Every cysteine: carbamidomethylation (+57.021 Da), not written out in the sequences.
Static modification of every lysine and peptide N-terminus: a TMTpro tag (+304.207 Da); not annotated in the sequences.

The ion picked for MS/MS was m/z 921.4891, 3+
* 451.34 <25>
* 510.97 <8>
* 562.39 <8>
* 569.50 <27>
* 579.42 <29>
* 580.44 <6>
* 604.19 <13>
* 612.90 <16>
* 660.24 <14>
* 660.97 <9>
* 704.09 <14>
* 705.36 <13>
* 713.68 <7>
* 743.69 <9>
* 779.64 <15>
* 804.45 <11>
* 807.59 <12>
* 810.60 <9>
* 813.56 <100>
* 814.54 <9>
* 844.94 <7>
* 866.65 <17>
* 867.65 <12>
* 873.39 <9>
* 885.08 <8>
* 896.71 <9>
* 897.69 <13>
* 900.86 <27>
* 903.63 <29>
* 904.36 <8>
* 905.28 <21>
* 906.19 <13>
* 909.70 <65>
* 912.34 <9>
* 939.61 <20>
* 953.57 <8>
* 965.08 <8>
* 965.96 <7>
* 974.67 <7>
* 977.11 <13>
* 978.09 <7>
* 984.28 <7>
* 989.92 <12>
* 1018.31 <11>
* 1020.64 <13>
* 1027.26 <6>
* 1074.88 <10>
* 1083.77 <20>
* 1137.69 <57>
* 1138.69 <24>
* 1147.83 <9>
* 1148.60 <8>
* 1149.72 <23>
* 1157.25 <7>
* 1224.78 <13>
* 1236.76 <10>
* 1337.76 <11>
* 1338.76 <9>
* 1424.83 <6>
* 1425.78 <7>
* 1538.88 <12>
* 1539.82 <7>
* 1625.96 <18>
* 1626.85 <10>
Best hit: VSITSEVESTSNSPSSSSLQK (near certain)
PTMs: only the fixed ones
Precursor error: -0.9 ppm
Explained intensity: 61%
Protein: Copper-transporting ATPase 1 (ATP7A, Q04656)
Location: 345-365
Observed mass: 2761.445 Da
Stretches of unproven order: V1-V7, P14-S15, S18-L19
Ions assigned:
* 451.34 <25> y1
* 510.97 <8> b7^2
* 562.39 <8> y2-NH3
* 569.50 <27> y8^2
* 579.42 <29> y2
* 580.44 <6> y2 iso1
* 604.19 <13> unassigned
* 612.90 <16> y9^2
* 660.24 <14> unassigned
* 660.97 <9> unassigned
* 704.09 <14> b11-H2O^2
* 705.36 <13> unassigned
* 713.68 <7> y11^2
* 743.69 <9> unassigned
* 779.64 <15> y4
* 804.45 <11> b13-H2O^2
* 807.59 <12> y13^2
* 810.60 <9> unassigned
* 813.56 <100> b13^2
* 814.54 <9> unassigned
* 844.94 <7> unassigned
* 866.65 <17> y5
* 867.65 <12> unassigned
* 873.39 <9> unassigned
* 885.08 <8> unassigned
* 896.71 <9> b15-H2O^2
* 897.69 <13> unassigned
* 900.86 <27> unassigned
* 903.63 <29> b6-H2O
* 904.36 <8> unassigned
* 905.28 <21> unassigned
* 906.19 <13> unassigned
* 909.70 <65> unassigned
* 912.34 <9> unassigned
* 939.61 <20> unassigned
* 953.57 <8> y6
* 965.08 <8> unassigned
* 965.96 <7> unassigned
* 974.67 <7> unassigned
* 977.11 <13> y16-H2O^2
* 978.09 <7> unassigned
* 984.28 <7> unassigned
* 989.92 <12> unassigned
* 1018.31 <11> unassigned
* 1020.64 <13> b7
* 1027.26 <6> b18-H2O^2
* 1074.88 <10> unassigned
* 1083.77 <20> b19-H2O^2
* 1137.69 <57> y8
* 1138.69 <24> y8 iso1
* 1147.83 <9> b20-H2O^2
* 1148.60 <8> unassigned
* 1149.72 <23> b8
* 1157.25 <7> unassigned
* 1224.78 <13> y9
* 1236.76 <10> b9
* 1337.76 <11> b10
* 1338.76 <9> unassigned
* 1424.83 <6> b11
* 1425.78 <7> y11
* 1538.88 <12> b12
* 1539.82 <7> b12 iso1
* 1625.96 <18> b13
* 1626.85 <10> b13 iso1

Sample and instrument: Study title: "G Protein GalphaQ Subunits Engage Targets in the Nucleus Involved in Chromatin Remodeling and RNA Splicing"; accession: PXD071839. The sample originates from Homo sapiens. Experimental condition: strain: HEK293A; material: cells; extract: streptavidin pulldown of biotinylated proteins; multiplexed conditions: Galphaq(Q209L)-TurboID, Galphaq(wild type)-TurboID, TurboID-CaaX control. Proteins were cut into peptides with trypsin. Instrument = Orbitrap Fusion; fragmentation = CID. Expect fragment mass errors of up to 0.5 m/z.